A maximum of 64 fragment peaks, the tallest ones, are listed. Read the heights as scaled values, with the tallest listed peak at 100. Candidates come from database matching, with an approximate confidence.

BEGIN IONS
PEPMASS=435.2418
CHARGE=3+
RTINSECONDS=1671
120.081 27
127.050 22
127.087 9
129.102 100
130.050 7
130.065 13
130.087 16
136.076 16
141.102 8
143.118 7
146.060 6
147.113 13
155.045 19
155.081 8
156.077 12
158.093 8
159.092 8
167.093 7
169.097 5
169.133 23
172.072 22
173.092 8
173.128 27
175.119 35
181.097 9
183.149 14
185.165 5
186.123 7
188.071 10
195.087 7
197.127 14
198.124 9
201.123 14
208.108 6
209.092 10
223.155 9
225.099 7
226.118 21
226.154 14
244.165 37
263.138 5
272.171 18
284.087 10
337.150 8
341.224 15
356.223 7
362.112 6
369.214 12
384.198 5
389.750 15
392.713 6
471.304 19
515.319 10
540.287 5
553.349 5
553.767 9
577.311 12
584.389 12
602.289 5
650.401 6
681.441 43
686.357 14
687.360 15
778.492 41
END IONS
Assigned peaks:
147.11,y1 +K
244.17,y2 +P
471.30,y4 +AR
584.39,y5 +I
681.44,y6 +P
341.22,y6^2+
778.49,y7 +P
389.75,y7^2+
172.07,b2 +GN
129.10,y1-H2O
130.09,y1-NH3
226.15,y2-H2O
155.05,b2-NH3
284.09,b3-NH3
Interpretation: GNEPQPPIARPK (very strong, 99%)
Chemical formula: C57H94N18O17 | Error: -0.7 ppm | Explained intensity: 41% | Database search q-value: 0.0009 | Observed mass: 1302.704 Da | Residues whose order the peaks leave open: G1-N2, E3-Q5, A9-R10

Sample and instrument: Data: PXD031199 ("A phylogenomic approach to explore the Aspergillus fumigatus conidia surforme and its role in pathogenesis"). Conditions of this sample: material: conidial surface peptides (trypsin shaving); medium: potato dextrose agar. The digesting enzyme was trypsin. MS instrument: Q Exactive HF.